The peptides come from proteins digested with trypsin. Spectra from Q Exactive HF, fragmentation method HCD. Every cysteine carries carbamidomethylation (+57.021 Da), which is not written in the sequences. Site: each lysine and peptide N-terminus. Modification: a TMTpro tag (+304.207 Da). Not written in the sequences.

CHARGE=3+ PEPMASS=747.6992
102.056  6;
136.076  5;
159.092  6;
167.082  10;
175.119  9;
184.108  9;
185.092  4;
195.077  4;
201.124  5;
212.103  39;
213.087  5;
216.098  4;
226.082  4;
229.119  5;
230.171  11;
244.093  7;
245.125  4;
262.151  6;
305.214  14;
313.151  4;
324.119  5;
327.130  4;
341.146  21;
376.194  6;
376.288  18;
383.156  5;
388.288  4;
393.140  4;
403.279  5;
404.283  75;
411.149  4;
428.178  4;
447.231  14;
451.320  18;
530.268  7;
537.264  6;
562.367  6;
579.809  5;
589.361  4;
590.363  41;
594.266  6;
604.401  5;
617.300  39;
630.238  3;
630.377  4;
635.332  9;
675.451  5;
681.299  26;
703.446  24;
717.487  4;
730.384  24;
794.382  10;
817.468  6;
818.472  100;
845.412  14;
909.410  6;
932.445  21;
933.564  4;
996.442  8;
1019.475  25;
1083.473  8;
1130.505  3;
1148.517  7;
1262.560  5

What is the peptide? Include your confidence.
  VWLDPNESSDISM(ox)ANSR 0.99

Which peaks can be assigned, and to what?
imm. E at 102.056, imm. W at 159.092, y1 at 175.119, internal PN-CO at 184.108, internal DP-CO at 185.092, internal IS at 201.124, internal PN at 212.103, internal DP at 213.087, internal NE-CO at 216.098, internal NE-H2O at 226.082, internal LD at 229.119, internal NE at 244.093, y2-NH3 at 245.125, y2 at 262.151, tag ion at 305.214, internal DPN at 327.130, internal PNE at 341.146, y3 at 376.194, a1 at 376.288, b1 at 404.283, internal PNES at 428.178, y4 at 447.231, y5-CH4SO at 530.268, a2 at 562.367, b2 at 590.363, y5 at 594.266, y6-CH4SO at 617.300, internal PNESSD at 630.238, a3 at 675.451, y6 at 681.299, b3 at 703.446, y7-CH4SO at 730.384, y7 at 794.382, b4 at 818.472, y8-CH4SO at 845.412, y8 at 909.410, y9-CH4SO at 932.445, y9 at 996.442, y10-CH4SO at 1019.475, y10 at 1083.473, y11-CH4SO at 1148.517, y12-CH4SO at 1262.560

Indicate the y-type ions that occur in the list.
y1, y2, y3, y4, y5, y6, y7, y8, y9 and y10.

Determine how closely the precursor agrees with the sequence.
The error is +2.4 ppm relative to the theoretical m/z of 747.6974.

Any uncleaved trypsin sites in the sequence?
No missed cleavages.